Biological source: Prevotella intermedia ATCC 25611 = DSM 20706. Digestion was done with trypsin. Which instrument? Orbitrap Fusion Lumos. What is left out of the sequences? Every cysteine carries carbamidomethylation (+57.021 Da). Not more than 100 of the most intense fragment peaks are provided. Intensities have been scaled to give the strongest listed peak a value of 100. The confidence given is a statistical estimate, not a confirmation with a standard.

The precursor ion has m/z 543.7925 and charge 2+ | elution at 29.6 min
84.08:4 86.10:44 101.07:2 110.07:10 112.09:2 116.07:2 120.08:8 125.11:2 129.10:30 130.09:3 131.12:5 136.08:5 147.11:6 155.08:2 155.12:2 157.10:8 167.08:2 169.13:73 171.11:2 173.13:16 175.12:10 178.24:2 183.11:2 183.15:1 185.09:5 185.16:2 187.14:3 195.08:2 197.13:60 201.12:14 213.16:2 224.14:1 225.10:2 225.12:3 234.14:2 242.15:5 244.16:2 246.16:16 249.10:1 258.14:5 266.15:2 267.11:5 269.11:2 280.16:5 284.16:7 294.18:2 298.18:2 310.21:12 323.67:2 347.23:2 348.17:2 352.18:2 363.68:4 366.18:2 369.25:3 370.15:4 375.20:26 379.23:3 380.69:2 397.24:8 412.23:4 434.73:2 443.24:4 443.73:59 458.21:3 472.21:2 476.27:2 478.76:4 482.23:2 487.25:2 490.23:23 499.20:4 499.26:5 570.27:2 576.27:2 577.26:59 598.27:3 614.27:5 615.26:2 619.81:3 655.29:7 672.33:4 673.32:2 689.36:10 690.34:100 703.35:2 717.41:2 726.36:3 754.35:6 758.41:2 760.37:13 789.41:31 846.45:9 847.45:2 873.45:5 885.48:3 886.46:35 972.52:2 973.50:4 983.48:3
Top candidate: LSPVLSN(deam)EAR (confident, 99%)
Modified residues: deamidation on N7 | Precursor error: -1.1 ppm | Share of listed intensity explained: 72% | Cleavages seen: 9 of 9 | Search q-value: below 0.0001 | Measured neutral mass: 1085.570 Da | Stretches of unproven order: none
Fragment annotation: 175.12: y1; 246.16: y2; 375.20: y3; 490.23: y4; 577.26: y5; 690.34: y6; 789.41: y7; 886.46: y8; 443.73: y8^2; 973.50: y9; 487.25: y9^2; 201.12: b2; 298.18: b3; 397.24: b4; 472.21: y4-H2O; 672.33: y6-H2O; 673.32: y6-NH3; 434.73: y8-H2O^2; 183.11: b2-H2O; 280.16: b3-H2O; 379.23: b4-H2O; 173.13: a2; 369.25: a4; 157.10: int(SP-CO); 167.08: int(SP-H2O); 169.13: int(PV-CO); 185.09: int(SP); 185.16: int(VL-CO); 197.13: int(PV); 213.16: int(VL); 266.15: int(SPV-H2O); 284.16: int(SPV); 310.21: int(PVL); 86.10: Imm-L/I; 112.09: Imm-R-NH3